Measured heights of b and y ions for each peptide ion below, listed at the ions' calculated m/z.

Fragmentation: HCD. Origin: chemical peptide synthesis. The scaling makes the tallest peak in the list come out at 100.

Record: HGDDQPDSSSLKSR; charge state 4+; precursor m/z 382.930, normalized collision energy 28
{"mz": 879.453, "i": 11} (y8)
{"mz": 764.426, "i": 12} (y7)
{"mz": 677.394, "i": 7} (y6)
{"mz": 590.362, "i": 19} (y5)
{"mz": 553.200, "i": 17} (b5)
{"mz": 503.330, "i": 11} (y4)
{"mz": 488.757, "i": 41} (y9++)
{"mz": 440.230, "i": 35} (y8++)
{"mz": 425.142, "i": 21} (b4)
{"mz": 390.246, "i": 15} (y3)
{"mz": 382.717, "i": 100} (y7++)
{"mz": 339.201, "i": 12} (y6++)
{"mz": 326.173, "i": 22} (y9+++)
{"mz": 310.115, "i": 7} (b3)
{"mz": 295.685, "i": 15} (y5++)
{"mz": 262.151, "i": 11} (y2)
{"mz": 195.088, "i": 8} (b2)
{"mz": 175.119, "i": 7} (y1)

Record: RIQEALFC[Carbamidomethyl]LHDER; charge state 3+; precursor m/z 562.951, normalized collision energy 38
{"mz": 1131.598, "i": 6} (b9)
{"mz": 1089.515, "i": 4} (y8)
{"mz": 1018.514, "i": 13} (b8)
{"mz": 976.431, "i": 24} (y7)
{"mz": 858.483, "i": 31} (b7)
{"mz": 829.362, "i": 42} (y6)
{"mz": 711.415, "i": 83} (b6)
{"mz": 692.346, "i": 5} (b11++)
{"mz": 669.331, "i": 40} (y5)
{"mz": 634.832, "i": 2} (b10++)
{"mz": 598.331, "i": 77} (b5)
{"mz": 556.247, "i": 60} (y4)
{"mz": 527.294, "i": 55} (b4)
{"mz": 488.719, "i": 5} (y7++)
{"mz": 419.188, "i": 29} (y3)
{"mz": 415.185, "i": 8} (y6++)
{"mz": 398.251, "i": 14} (b3)
{"mz": 356.211, "i": 1} (b6++)
{"mz": 335.169, "i": 5} (y5++)
{"mz": 304.162, "i": 100} (y2)
{"mz": 299.669, "i": 6} (b5++)
{"mz": 278.627, "i": 27} (y4++)
{"mz": 270.192, "i": 5} (b2)
{"mz": 264.150, "i": 7} (b4++)
{"mz": 199.629, "i": 1} (b3++)
{"mz": 175.119, "i": 28} (y1)

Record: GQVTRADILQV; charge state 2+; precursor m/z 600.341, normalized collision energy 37
{"mz": 1082.595, "i": 4} (b10)
{"mz": 1014.594, "i": 5} (y9)
{"mz": 954.537, "i": 28} (b9)
{"mz": 915.526, "i": 4} (y8)
{"mz": 841.453, "i": 53} (b8)
{"mz": 728.369, "i": 100} (b7)
{"mz": 613.342, "i": 1} (b6)
{"mz": 542.305, "i": 4} (b5)
{"mz": 285.156, "i": 2} (b3)
{"mz": 246.145, "i": 7} (y2)
{"mz": 186.087, "i": 13} (b2)
{"mz": 118.086, "i": 5} (y1)

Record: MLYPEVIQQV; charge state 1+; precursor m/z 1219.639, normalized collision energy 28
{"mz": 1102.560, "i": 16} (b9)
{"mz": 975.515, "i": 34} (y8)
{"mz": 974.502, "i": 24} (b8)
{"mz": 846.443, "i": 43} (b7)
{"mz": 812.451, "i": 100} (y7)
{"mz": 733.359, "i": 94} (b6)
{"mz": 715.398, "i": 11} (y6)
{"mz": 634.291, "i": 22} (b5)
{"mz": 586.356, "i": 8} (y5)
{"mz": 505.248, "i": 3} (b4)
{"mz": 487.287, "i": 12} (y4)
{"mz": 408.195, "i": 21} (b3)
{"mz": 374.203, "i": 21} (y3)
{"mz": 246.145, "i": 15} (y2)
{"mz": 245.132, "i": 15} (b2)

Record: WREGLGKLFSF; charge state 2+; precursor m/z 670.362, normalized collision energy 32
{"mz": 1087.605, "i": 11} (b9)
{"mz": 940.536, "i": 60} (b8)
{"mz": 827.452, "i": 100} (b7)
{"mz": 811.471, "i": 7} (y7)
{"mz": 699.357, "i": 50} (b6)
{"mz": 642.336, "i": 39} (b5)
{"mz": 587.822, "i": 33} (b10++)
{"mz": 544.306, "i": 69} (b9++)
{"mz": 470.772, "i": 83} (b8++)
{"mz": 414.230, "i": 27} (b7++)
{"mz": 400.187, "i": 24} (y3)
{"mz": 343.188, "i": 10} (b2)
{"mz": 253.118, "i": 76} (y2)
{"mz": 166.086, "i": 61} (y1)

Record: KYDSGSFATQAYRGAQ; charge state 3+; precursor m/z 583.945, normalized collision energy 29
{"mz": 1156.527, "i": 1} (b11)
{"mz": 1085.490, "i": 3} (b10)
{"mz": 965.480, "i": 3} (y9)
{"mz": 957.431, "i": 9} (b9)
{"mz": 894.443, "i": 20} (y8)
{"mz": 856.384, "i": 37} (b8)
{"mz": 811.366, "i": 3} (y15++)
{"mz": 802.379, "i": 15} (b15++)
{"mz": 793.395, "i": 47} (y7)
{"mz": 785.346, "i": 42} (b7)
{"mz": 766.860, "i": 3} (b14++)
{"mz": 738.349, "i": 6} (b13++)
{"mz": 665.337, "i": 100} (y6)
{"mz": 638.278, "i": 22} (b6)
{"mz": 594.299, "i": 64} (y5)
{"mz": 578.767, "i": 4} (b11++)
{"mz": 551.246, "i": 4} (b5)
{"mz": 494.225, "i": 1} (b4)
{"mz": 479.219, "i": 17} (b9++)
{"mz": 447.725, "i": 8} (y8++)
{"mz": 431.236, "i": 10} (y4)
{"mz": 428.695, "i": 7} (b8++)
{"mz": 407.193, "i": 5} (b3)
{"mz": 397.201, "i": 2} (y7++)
{"mz": 393.177, "i": 2} (b7++)
{"mz": 333.172, "i": 5} (y6++)
{"mz": 292.166, "i": 2} (b2)
{"mz": 275.135, "i": 4} (y3)
{"mz": 218.114, "i": 3} (y2)
{"mz": 147.076, "i": 29} (y1)

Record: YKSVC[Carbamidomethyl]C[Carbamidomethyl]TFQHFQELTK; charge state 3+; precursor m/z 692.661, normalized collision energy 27
{"mz": 1598.709, "i": 1} (y12)
{"mz": 1438.678, "i": 2} (y11)
{"mz": 1278.648, "i": 2} (y10)
{"mz": 1177.600, "i": 2} (y9)
{"mz": 1174.502, "i": 2} (b9)
{"mz": 1046.443, "i": 1} (b8)
{"mz": 1030.532, "i": 3} (y8)
{"mz": 965.435, "i": 3} (b15++)
{"mz": 956.956, "i": 5} (y15++)
{"mz": 914.911, "i": 3} (b14++)
{"mz": 902.473, "i": 10} (y7)
{"mz": 892.908, "i": 100} (y14++)
{"mz": 858.369, "i": 5} (b13++)
{"mz": 849.392, "i": 13} (y13++)
{"mz": 799.858, "i": 23} (y12++)
{"mz": 793.848, "i": 2} (b12++)
{"mz": 765.414, "i": 8} (y6)
{"mz": 729.818, "i": 2} (b11++)
{"mz": 719.843, "i": 5} (y11++)
{"mz": 656.284, "i": 3} (b10++)
{"mz": 639.828, "i": 2} (y10++)
{"mz": 638.297, "i": 22} (b5)
{"mz": 618.346, "i": 5} (y5)
{"mz": 589.304, "i": 1} (y9++)
{"mz": 490.287, "i": 3} (y4)
{"mz": 478.266, "i": 2} (b4)
{"mz": 451.740, "i": 5} (y7++)
{"mz": 379.198, "i": 4} (b3)
{"mz": 361.245, "i": 4} (y3)
{"mz": 292.166, "i": 22} (b2)
{"mz": 248.160, "i": 8} (y2)
{"mz": 147.113, "i": 8} (y1)

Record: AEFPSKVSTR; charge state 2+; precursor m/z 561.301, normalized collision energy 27
{"mz": 921.515, "i": 9} (y8)
{"mz": 774.447, "i": 50} (y7)
{"mz": 759.404, "i": 1} (b7)
{"mz": 677.394, "i": 8} (y6)
{"mz": 590.362, "i": 3} (y5)
{"mz": 525.783, "i": 5} (y9++)
{"mz": 462.267, "i": 6} (y4)
{"mz": 461.261, "i": 100} (y8++)
{"mz": 387.727, "i": 54} (y7++)
{"mz": 363.199, "i": 4} (y3)
{"mz": 348.155, "i": 8} (b3)
{"mz": 339.201, "i": 1} (y6++)
{"mz": 201.087, "i": 25} (b2)
{"mz": 175.119, "i": 2} (y1)

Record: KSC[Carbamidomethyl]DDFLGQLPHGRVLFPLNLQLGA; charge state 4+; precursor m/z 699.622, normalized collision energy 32
{"mz": 1204.631, "i": 7} (b21++)
{"mz": 1164.535, "i": 4} (b10)
{"mz": 1148.089, "i": 16} (b20++)
{"mz": 1091.067, "i": 10} (b19++)
{"mz": 1051.451, "i": 5} (b9)
{"mz": 985.999, "i": 34} (b17++)
{"mz": 923.393, "i": 2} (b8)
{"mz": 912.465, "i": 10} (b16++)
{"mz": 866.371, "i": 5} (b7)
{"mz": 855.923, "i": 2} (b15++)
{"mz": 846.109, "i": 10} (b22+++)
{"mz": 803.423, "i": 21} (b21+++)
{"mz": 765.728, "i": 100} (b20+++)
{"mz": 753.287, "i": 8} (b6)
{"mz": 727.714, "i": 32} (b19+++)
{"mz": 699.827, "i": 2} (b12++)
{"mz": 690.019, "i": 17} (b18+++)
{"mz": 657.668, "i": 23} (b17+++)
{"mz": 608.646, "i": 5} (b16+++)
{"mz": 606.219, "i": 7} (b5)
{"mz": 582.771, "i": 2} (b10++)
{"mz": 570.951, "i": 3} (b15+++)
{"mz": 537.928, "i": 1} (b14+++)
{"mz": 526.229, "i": 2} (b9++)
{"mz": 491.192, "i": 4} (b4)
{"mz": 462.200, "i": 1} (b8++)
{"mz": 433.689, "i": 1} (b7++)
{"mz": 388.219, "i": 1} (y4)
{"mz": 260.160, "i": 25} (y3)
{"mz": 216.134, "i": 1} (b2)
{"mz": 147.076, "i": 42} (y2)